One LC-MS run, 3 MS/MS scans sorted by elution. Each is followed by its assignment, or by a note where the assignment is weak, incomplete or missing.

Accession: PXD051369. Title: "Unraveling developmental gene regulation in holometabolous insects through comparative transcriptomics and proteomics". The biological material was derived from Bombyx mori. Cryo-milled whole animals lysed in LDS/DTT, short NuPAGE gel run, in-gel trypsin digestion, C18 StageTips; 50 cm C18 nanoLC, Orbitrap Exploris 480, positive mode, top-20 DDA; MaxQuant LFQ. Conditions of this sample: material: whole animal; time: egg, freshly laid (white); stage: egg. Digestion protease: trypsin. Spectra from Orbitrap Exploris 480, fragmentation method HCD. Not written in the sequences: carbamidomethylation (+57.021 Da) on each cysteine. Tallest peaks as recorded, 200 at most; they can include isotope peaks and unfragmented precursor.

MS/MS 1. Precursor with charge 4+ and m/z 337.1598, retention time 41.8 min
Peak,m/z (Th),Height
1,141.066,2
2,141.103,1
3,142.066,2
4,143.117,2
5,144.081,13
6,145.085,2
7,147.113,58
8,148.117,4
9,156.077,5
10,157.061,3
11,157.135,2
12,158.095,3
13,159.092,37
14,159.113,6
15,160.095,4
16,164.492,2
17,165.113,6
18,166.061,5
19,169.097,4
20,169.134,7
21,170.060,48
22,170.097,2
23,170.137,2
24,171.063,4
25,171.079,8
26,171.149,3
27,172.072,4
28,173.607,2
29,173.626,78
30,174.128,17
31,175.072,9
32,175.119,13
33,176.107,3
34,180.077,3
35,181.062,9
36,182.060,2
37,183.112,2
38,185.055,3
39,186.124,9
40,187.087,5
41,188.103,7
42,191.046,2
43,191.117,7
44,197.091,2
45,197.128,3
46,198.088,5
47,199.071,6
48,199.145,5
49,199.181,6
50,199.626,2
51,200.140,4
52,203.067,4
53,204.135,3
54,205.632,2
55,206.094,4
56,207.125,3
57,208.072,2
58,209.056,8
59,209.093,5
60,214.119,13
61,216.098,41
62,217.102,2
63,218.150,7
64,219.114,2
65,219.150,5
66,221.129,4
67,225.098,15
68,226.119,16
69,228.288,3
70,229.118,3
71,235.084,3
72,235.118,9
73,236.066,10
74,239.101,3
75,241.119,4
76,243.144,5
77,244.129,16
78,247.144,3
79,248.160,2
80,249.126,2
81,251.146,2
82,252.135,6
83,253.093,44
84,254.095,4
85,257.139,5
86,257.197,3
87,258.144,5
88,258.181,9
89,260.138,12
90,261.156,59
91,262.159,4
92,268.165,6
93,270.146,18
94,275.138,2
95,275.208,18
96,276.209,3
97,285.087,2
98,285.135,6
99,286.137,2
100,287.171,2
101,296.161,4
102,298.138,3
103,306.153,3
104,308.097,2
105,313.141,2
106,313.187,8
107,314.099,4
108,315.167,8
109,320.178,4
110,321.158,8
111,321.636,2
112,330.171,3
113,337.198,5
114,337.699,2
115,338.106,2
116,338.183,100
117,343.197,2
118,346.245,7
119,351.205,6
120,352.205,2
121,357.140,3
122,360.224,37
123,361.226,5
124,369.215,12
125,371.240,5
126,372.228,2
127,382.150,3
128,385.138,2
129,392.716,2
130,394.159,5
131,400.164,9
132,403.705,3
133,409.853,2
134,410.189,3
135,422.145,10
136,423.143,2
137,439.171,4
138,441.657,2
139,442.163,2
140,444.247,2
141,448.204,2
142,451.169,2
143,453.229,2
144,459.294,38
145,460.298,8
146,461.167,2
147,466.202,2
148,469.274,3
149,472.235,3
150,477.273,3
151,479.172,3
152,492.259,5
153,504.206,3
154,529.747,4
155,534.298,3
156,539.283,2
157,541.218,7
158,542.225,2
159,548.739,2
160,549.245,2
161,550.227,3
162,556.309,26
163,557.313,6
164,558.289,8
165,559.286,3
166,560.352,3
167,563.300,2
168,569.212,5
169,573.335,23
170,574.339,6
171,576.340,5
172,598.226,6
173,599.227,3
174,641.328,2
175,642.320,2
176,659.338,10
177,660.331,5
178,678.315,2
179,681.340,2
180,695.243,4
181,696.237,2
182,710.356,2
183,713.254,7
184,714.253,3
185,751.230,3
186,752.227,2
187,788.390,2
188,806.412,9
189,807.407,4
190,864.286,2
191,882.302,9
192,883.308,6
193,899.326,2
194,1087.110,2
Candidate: TWDHFTD(-18.01)DAKK
ID confidence: tentative
Other candidates: TWDHFTDD(-18.01)AKK, doubtful; TWDHFT(-18.01)DDAKK, doubtful
What each peak is (top candidate): 147.113 [y1], 275.208 [y2], 346.245 [y3], 173.626 [y3(2+)], 558.289 [y5], 659.338 [y6], 330.171 [y6(2+)], 806.412 [y7], 403.705 [y7(2+)], 472.235 [y8(2+)], 529.747 [y9(2+)], 257.197 [y2-18], 258.181 [y2-17], 165.113 [y3-17(2+)], 444.247 [y4-17], 641.328 [y6-18], 788.390 [y7-18], 260.138 [a2], 314.099 [internal TD(-18.01)D], 315.167 [internal DAK], 385.138 [internal TD(-18.01)DA], 400.164 [internal DHF], 439.171 [internal WDH], 461.167 [internal FTD(-18.01)D], 159.092 [imm(W)], 148.117 [y1+i], 160.095 [imm(W)+i], 174.128 [y3(2+)+i], 276.209 [y2+i]

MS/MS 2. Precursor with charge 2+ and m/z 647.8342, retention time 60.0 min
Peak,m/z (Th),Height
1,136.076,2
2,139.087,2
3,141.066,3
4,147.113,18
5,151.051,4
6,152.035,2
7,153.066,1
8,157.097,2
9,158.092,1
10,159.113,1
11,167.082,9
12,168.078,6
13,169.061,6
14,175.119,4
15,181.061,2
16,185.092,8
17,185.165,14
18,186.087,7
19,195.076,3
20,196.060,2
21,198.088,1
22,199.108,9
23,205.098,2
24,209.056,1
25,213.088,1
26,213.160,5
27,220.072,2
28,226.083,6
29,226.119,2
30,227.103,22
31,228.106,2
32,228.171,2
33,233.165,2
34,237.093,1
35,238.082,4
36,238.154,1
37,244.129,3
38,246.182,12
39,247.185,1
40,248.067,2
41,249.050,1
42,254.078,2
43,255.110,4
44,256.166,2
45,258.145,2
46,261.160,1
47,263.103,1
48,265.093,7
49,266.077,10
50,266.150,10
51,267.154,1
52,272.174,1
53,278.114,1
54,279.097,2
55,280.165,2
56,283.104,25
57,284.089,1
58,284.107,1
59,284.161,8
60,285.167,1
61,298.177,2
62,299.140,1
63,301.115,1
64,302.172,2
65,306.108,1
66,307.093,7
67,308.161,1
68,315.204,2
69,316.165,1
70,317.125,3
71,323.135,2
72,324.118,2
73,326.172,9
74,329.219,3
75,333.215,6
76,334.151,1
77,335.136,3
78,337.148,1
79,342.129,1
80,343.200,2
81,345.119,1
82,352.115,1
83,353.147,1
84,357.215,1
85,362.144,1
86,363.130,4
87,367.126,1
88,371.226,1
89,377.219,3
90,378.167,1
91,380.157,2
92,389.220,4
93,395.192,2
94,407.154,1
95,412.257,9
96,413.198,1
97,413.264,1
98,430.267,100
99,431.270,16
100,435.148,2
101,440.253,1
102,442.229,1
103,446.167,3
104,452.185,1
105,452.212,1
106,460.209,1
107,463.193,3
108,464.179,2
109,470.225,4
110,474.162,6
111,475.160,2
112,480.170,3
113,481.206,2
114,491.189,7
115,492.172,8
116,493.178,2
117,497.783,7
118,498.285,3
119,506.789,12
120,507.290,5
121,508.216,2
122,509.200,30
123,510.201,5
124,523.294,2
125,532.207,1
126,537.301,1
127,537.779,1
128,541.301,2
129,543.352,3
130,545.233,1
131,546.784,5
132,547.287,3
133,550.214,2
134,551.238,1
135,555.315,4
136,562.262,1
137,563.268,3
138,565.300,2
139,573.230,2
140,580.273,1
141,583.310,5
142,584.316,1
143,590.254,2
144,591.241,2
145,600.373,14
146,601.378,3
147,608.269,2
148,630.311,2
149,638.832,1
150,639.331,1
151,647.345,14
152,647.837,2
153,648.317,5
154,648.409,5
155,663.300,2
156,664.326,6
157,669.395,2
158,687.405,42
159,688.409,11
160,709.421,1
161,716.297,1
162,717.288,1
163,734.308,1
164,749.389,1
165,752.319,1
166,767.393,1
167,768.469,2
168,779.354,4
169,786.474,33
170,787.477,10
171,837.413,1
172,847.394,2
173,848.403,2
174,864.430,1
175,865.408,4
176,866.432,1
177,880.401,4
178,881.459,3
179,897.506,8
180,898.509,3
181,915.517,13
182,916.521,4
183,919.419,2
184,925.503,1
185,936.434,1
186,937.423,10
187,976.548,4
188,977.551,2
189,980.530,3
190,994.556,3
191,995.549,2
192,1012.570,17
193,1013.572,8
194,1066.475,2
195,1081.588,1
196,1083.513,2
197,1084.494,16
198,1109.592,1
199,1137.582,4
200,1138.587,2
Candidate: GQN(-17.03)PEVSGIPSVK
ID confidence: leaning
What each peak is: 147.113 [y1], 246.182 [y2], 333.215 [y3], 430.267 [y4], 543.352 [y5], 600.373 [y6], 687.405 [y7], 786.474 [y8], 915.517 [y9], 1012.570 [y10], 506.789 [y10(2+)], 1109.592 [y11], 186.087 [b2], 283.104 [b3], 380.157 [b4], 509.200 [b5], 608.269 [b6], 752.319 [b8], 865.408 [b9], 228.171 [y2-18], 315.204 [y3-18], 412.257 [y4-18], 669.395 [y7-18], 768.469 [y8-18], 897.506 [y9-18], 994.556 [y10-18], 497.783 [y10-18(2+)], 546.784 [y11-17(2+)], 168.078 [b2-18], 169.061 [b2-17], 265.093 [b3-18], 266.077 [b3-17], 362.144 [b4-18], 363.130 [b4-17], 491.189 [b5-18], 492.172 [b5-17], 590.254 [b6-18], 591.241 [b6-17], 734.308 [b8-18], 847.394 [b9-18], 158.092 [a2], 255.110 [a3], 481.206 [a5], 580.273 [a6], 837.413 [a9], 638.832 [parent-18(2+)], 647.837 [parent(2+)], 157.097 [internal PS-28], 167.082 [internal N(-17.03)P-28], 185.092 [internal PS], 195.076 [internal N(-17.03)P], 198.088 [internal QN(-17.03)-28], 199.108 [internal PE-28], 226.083 [internal QN(-17.03)], 226.119 [internal VSG-18], 227.103 [internal PE], 244.129 [internal VSG], 258.145 [internal SGI], 266.150 [internal PSV-18], 280.165 [internal IPS-18], 284.161 [internal PSV], 298.177 [internal IPS], 306.108 [internal N(-17.03)PE-18], 308.161 [internal PEV-18], 323.135 [internal QN(-17.03)P], 324.118 [internal N(-17.03)PE], 326.172 [internal PEV], 357.215 [internal VSGI], 470.225 [internal PEVSG], 583.310 [internal PEVSGI], 228.106 [internal PE+i], 247.185 [y2+i], 267.154 [internal PSV-18+i], 284.107 [b3+i], 285.167 [internal PSV+i], 413.264 [y4-18+i], 431.270 [y4+i], 493.178 [b5-17+i], 498.285 [y10-18(2+)+i], 507.290 [y10(2+)+i], 510.201 [b5+i], 547.287 [y11-17(2+)+i], 584.316 [internal PEVSGI+i], 601.378 [y6+i], 639.331 [parent-18(2+)+i], 688.409 [y7+i], 787.477 [y8+i], 848.403 [b9-18+i], 898.509 [y9-18+i], 916.521 [y9+i], 1013.572 [y10+i]

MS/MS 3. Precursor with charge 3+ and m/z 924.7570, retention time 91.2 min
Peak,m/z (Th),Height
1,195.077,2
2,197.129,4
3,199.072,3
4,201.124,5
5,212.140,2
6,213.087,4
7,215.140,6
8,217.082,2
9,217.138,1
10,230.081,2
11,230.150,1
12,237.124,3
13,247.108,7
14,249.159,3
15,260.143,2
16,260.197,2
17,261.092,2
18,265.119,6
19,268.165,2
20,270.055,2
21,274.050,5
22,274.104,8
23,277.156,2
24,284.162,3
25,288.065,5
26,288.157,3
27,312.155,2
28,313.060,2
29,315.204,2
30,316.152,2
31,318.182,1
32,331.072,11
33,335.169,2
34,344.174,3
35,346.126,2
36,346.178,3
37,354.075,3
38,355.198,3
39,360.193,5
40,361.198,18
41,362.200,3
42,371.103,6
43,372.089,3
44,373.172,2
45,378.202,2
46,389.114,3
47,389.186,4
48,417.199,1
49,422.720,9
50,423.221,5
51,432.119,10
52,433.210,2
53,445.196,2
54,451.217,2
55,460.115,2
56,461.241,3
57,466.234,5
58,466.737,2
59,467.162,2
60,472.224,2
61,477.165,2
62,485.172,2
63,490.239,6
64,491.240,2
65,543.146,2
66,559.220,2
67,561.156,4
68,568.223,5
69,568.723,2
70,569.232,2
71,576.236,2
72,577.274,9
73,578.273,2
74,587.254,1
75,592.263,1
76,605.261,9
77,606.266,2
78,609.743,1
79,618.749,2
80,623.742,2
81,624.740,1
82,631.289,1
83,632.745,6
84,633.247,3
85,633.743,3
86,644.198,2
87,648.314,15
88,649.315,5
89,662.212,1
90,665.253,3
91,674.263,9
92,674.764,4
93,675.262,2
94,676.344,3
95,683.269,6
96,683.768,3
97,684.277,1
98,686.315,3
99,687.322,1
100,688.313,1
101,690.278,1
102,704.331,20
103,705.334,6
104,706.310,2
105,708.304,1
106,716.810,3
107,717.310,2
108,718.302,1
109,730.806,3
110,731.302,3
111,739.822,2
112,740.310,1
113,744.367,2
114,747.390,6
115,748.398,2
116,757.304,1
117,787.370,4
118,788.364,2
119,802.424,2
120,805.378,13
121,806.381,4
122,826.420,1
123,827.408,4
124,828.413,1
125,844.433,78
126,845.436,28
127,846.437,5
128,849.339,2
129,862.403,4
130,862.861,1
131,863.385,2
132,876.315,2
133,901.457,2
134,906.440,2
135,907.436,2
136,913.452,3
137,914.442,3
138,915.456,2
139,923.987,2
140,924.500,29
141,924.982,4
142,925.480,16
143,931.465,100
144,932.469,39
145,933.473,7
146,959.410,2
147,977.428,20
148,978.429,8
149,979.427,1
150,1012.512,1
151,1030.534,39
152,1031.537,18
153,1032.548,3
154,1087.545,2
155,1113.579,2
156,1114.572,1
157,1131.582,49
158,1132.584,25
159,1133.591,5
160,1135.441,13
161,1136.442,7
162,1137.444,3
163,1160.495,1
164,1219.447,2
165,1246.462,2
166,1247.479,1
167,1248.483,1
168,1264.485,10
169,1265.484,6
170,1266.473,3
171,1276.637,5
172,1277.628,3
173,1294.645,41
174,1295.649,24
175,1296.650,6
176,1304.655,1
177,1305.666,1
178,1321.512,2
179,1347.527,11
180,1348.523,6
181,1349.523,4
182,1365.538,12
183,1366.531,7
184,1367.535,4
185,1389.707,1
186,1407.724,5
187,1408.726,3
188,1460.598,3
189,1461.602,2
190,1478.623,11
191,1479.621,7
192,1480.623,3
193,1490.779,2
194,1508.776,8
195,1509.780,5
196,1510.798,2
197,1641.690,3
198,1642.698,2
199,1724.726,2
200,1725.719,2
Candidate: KM(+15.99)ETD(-18.01)VTGDCETLYTVSPVASEWR
ID confidence: doubtful
Other candidates: KM(+15.99)ETDVTGD(-18.01)CETLYTVSPVASEWR, doubtful; KM(+15.99)ETDVT(-18.01)GDCETLYTVSPVASEWR, doubtful; KM(+15.99)ET(-18.01)DVTGDCETLYTVSPVASEWR, doubtful
What each peak is (top candidate): 361.198 [y2], 490.239 [y3], 577.274 [y4], 648.314 [y5], 844.433 [y7], 422.720 [y7(2+)], 931.465 [y8], 466.234 [y8(2+)], 1030.534 [y9], 1131.582 [y10], 1294.645 [y11], 1407.724 [y12], 1508.776 [y13], 1135.441 [b10], 568.223 [b10(2+)], 1264.485 [b11], 632.745 [b11(2+)], 1365.538 [b12], 683.269 [b12(2+)], 1478.623 [b13], 1641.690 [b14], 344.174 [y2-17], 631.289 [y5-17], 826.420 [y7-18], 827.408 [y7-17], 913.452 [y8-18], 914.442 [y8-17], 1113.579 [y10-18], 1276.637 [y11-18], 1389.707 [y12-18], 1490.779 [y13-18], 212.140 [b2-64], 559.220 [b10-18(2+)], 1246.462 [b11-18], 623.742 [b11-18(2+)], 1347.527 [b12-18], 674.263 [b12-18(2+)], 1460.598 [b13-18], 730.806 [b13-18(2+)], 1724.726 [b15-18], 862.861 [b15-18(2+)], 197.129 [internal PV], 199.072 [internal TD(-18.01)], 201.124 [internal VT], 215.140 [internal TL], 217.082 [internal SE], 237.124 [internal YT-28], 247.108 [internal YT-18], 249.159 [internal LY-28], 265.119 [internal YT], 268.165 [internal PVA], 274.104 [internal TGD], 277.156 [internal LY], 284.162 [internal VSP], 288.157 [internal TVS], 355.198 [internal SPVA], 360.193 [internal TLY-18], 373.172 [internal VTGD], 378.202 [internal TLY], 451.217 [internal YTVS], 362.200 [y2+i], 423.221 [y7(2+)+i], 466.737 [y8(2+)+i], 491.240 [y3+i], 568.723 [b10(2+)+i], 578.273 [y4+i], 633.247 [b11(2+)+i], 633.743 [b11(2+)+2i], 649.315 [y5+i], 674.764 [b12-18(2+)+i], 675.262 [b12-18(2+)+2i], 683.768 [b12(2+)+i], 731.302 [b13-18(2+)+i], 828.413 [y7-17+i], 845.436 [y7+i], 846.437 [y7+2i], 932.469 [y8+i], 933.473 [y8+2i], 1031.537 [y9+i], 1032.548 [y9+2i], 1132.584 [y10+i], 1133.591 [y10+2i], 1136.442 [b10+i], 1137.444 [b10+2i], 1265.484 [b11+i], 1295.649 [y11+i], 1296.650 [y11+2i], 1348.523 [b12-18+i], 1349.523 [b12-18+2i], 1366.531 [b12+i], 1367.535 [b12+2i], 1408.726 [y12+i], 1461.602 [b13-18+i], 1479.621 [b13+i], 1480.623 [b13+2i], 1509.780 [y13+i], 1642.698 [b14+i], 1725.719 [b15-18+i]